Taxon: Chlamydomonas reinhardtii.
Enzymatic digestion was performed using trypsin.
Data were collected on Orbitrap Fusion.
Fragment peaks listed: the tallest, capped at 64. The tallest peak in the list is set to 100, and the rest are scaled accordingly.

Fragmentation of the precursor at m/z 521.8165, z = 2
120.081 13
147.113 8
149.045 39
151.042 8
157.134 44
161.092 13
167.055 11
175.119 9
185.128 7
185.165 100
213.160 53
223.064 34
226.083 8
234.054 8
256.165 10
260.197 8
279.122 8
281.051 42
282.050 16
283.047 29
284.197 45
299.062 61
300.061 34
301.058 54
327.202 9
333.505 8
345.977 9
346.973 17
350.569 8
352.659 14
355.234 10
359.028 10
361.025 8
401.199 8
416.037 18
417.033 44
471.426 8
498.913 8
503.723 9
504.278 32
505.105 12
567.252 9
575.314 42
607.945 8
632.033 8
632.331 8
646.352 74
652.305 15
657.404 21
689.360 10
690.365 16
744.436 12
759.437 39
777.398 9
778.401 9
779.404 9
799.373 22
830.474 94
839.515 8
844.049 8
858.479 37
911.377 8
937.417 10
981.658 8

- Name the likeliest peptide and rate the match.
  LVALAAGSNVK
Chance of being right: 99%

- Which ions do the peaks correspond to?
  y(1) = 147.113, a(2) = 185.165, b(2) = 213.160, int. ALA = 256.165, b(3) = 284.197, int. ALAA = 327.202, int. VALA = 355.234, y(5) = 504.278, y(6) = 575.314, y(7) = 646.352, y(8) = 759.437, y(9) = 830.474